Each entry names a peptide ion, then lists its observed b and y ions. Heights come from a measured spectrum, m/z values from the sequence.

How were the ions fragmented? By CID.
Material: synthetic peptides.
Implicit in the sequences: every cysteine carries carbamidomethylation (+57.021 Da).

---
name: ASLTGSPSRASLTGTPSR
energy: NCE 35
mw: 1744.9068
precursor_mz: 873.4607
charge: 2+
masses: [262.151,272.160,359.204,373.208,429.227,430.230,445.241,460.251,508.262,517.262,517.273,523.291,614.314,615.328,615.333,618.321,658.849,687.360,694.362,701.346,731.405,737.884,786.405,794.426,818.437,857.448,889.474,928.485,1015.517,1045.575,1128.601,1132.607,1229.648,1229.660,1286.670,1316.692,1373.713,1387.718,1484.770,1571.802,1587.845]
heights: [3,3,28,8,2,6,2,12,3,24,24,7,11,30,30,43,22,28,7,11,27,14,13,23,53,58,70,18,16,5,35,1,42,42,25,7,3,100,4,37,1]
label: ["y2","b3","y3","b4","b9++","b5","y9++","y4","b11++","b6","y5","y10++","b7","b13++","y12++","y6","y13++","y14++","b15++","b8","y7","y15++","b17++","y16++","y8","b9","y9","b10","b11","y10","b12","y11","b13","y12","b14","y13","y14","b15","b16","b17","y16"]

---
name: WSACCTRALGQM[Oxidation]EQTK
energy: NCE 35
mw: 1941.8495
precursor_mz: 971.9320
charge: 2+
masses: [345.156,376.219,497.205,505.186,505.262,511.253,553.747,582.258,589.303,639.827,646.287,652.297,665.217,719.805,719.842,766.265,780.356,784.326,799.858,835.376,837.377,848.355,898.879,922.366,950.461,993.403,1021.498,1106.487,1163.508,1177.599,1278.647,1291.567,1438.602,1438.678,1567.645,1598.708,1669.745,1695.704,1796.751]
heights: [2,7,2,10,10,2,1,12,5,11,3,11,2,6,6,4,13,9,16,19,45,11,100,44,55,16,8,69,14,7,4,41,20,20,10,2,1,10,1]
label: ["b3","y3","b8++","b4","y4","y9++","b9++","b10++","y10++","y11++","b11++","y5","b5","b12++","y12++","b6","y6","b13++","y13++","y14++","y7","b14++","b15++","b7","y8","b8","y9","b9","b10","y10","y11","b11","b12","y12","b13","y13","y14","b14","b15"]

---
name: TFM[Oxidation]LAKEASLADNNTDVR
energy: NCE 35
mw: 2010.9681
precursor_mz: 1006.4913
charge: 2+
masses: [389.214,396.159,490.262,498.247,509.243,509.252,554.789,580.280,588.286,590.308,604.305,652.807,708.375,716.855,718.348,752.374,761.864,808.916,812.388,833.375,837.417,882.433,904.412,908.455,919.435,955.967,995.487,1017.496,1104.528,1108.571,1175.565,1179.608,1294.635,1304.608,1408.678,1432.703,1503.740,1522.721,1616.824,1623.768,1738.795,1763.859,1837.864]
heights: [3,6,5,9,6,6,1,23,4,1,6,2,6,7,100,6,3,10,2,45,26,29,87,28,5,7,9,29,71,19,83,15,53,84,6,48,21,2,7,3,67,1,6]
label: ["y3","b3","y4","b9++","b4","y9++","b10++","b5","y11++","b11++","y5","y12++","b6","y13++","y6","y14++","b14++","y15++","b15++","y7","b7","y16++","y8","b8","b17++","y17++","b9","y9","y10","b10","y11","b11","b12","y12","b13","y13","y14","b14","y15","b15","b16","y16","b17"]

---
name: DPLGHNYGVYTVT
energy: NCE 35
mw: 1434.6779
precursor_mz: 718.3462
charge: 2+
masses: [213.087,219.134,320.182,326.171,383.193,399.182,477.227,483.245,520.251,527.254,558.759,582.313,609.283,612.306,634.294,639.335,658.817,660.833,797.358,802.398,854.379,916.441,953.448,1053.500,1110.521,1116.511,1217.559,1223.605,1316.627,1320.658]
heights: [2,2,3,1,2,2,3,15,3,4,9,5,38,8,5,8,100,33,5,4,8,7,39,2,1,12,12,1,1,1]
label: ["b2","y2","y3","b3","b4","b7++","b9++","y4","b5","y9++","b10++","y5","b11++","y11++","b6","y6","b12++","y12++","b7","y7","b8","y8","b9","y9","y10","b10","b11","y11","b12","y12"]

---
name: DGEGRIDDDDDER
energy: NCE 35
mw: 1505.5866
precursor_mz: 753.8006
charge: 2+
masses: [302.098,304.162,359.120,372.170,419.188,440.152,487.197,515.221,534.215,544.710,574.744,603.255,628.305,649.242,666.745,696.287,743.332,764.269,858.359,879.296,973.386,992.380,1088.413,1148.481,1203.440,1205.503,1332.482,1334.546]
heights: [1,29,1,2,7,1,1,1,10,1,1,16,5,20,1,100,10,9,18,2,14,3,21,1,42,2,5,1]
label: ["b3","y2","b4","b7++","y3","y7++","b9++","b5","y4","b10++","y9++","y10++","b6","y5","b12++","y12++","b7","y6","b8","y7","b9","y8","b10","y9","b11","y10","b12","y11"]

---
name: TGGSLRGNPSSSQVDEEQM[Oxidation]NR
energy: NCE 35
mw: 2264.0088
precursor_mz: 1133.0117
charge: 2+
masses: [436.197,507.752,564.256,572.315,615.297,629.337,693.298,743.379,818.847,822.341,840.432,847.358,915.417,927.464,937.368,988.934,1014.496,1025.466,1036.436,1053.977,1082.488,1101.528,1229.587,1251.527,1328.655,1425.591,1443.682,1522.644,1572.725,1636.687,1693.708,1701.767,1976.861]
heights: [1,1,1,1,1,2,1,1,1,7,1,1,1,1,1,1,1,1,1,1,1,100,1,1,1,1,12,1,2,1,1,1,1]
label: ["y3","b11++","y4","b6","b13++","b7","y5","b8","y14++","y6","b9","y15++","b18++","b10","y7","b19++","b11","y18++","y8","y19++","y20++","b12","b13","y10","b14","y12","b15","y13","b16","y14","y15","b17","b19"]

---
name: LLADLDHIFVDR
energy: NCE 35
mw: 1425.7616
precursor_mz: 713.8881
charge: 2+
masses: [227.175,290.146,298.213,389.214,389.708,393.716,413.239,446.250,451.230,507.772,526.324,536.283,565.285,569.319,600.804,626.832,641.350,649.367,657.346,778.409,786.426,891.493,901.453,1014.537,1038.562,1129.564,1137.630,1200.601,1252.657,1313.685]
heights: [5,5,2,7,7,6,9,1,3,14,4,46,16,1,100,1,6,25,30,18,43,25,44,21,8,15,7,31,17,1]
label: ["b2","y2","b3","y3","b7++","y6++","b4","b8++","y7++","y8++","b5","y4","y9++","b10++","y10++","b11++","b6","y5","y11++","b7","y6","b8","y7","y8","b9","y9","b10","y10","b11","y11"]

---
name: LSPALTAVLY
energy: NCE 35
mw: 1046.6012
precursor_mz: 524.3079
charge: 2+
masses: [182.081,201.123,295.165,298.176,369.213,394.234,465.271,482.297,566.318,583.345,654.382,679.403,750.440,753.451,847.492,866.535,934.524]
heights: [5,1,5,1,1,3,57,12,18,100,4,1,1,6,1,8,1]
label: ["y1","b2","y2","b3","b4","y3","y4","b5","y5","b6","b7","y6","y7","b8","y8","b9","y9"]

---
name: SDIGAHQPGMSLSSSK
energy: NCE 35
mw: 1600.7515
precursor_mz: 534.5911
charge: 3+
masses: [203.066,234.145,261.150,291.138,304.666,316.150,321.177,355.167,370.186,373.172,408.209,432.204,444.209,447.223,497.724,511.253,521.293,541.240,579.782,581.268,597.782,608.325,615.301,641.298,643.812,684.814,700.354,709.326,739.365,757.867,796.387,806.379,863.401,893.440,994.441,1021.498,1081.473]
heights: [6,1,1,1,2,7,1,3,2,2,6,13,2,7,10,5,7,2,7,4,2,16,9,1,100,2,71,6,4,4,1,1,3,3,1,1,1]
label: ["b2","y2","y5++","b6++","y6++","b3","y3","b7++","y7++","b4","y4","b9++","b5","y9++","b10++","y10++","y5","b11++","y11++","b6","b12++","y6","y12++","b13++","y13++","b14++","y14++","b7","y7","y15++","y8","b8","b9","y9","b10","y10","b11"]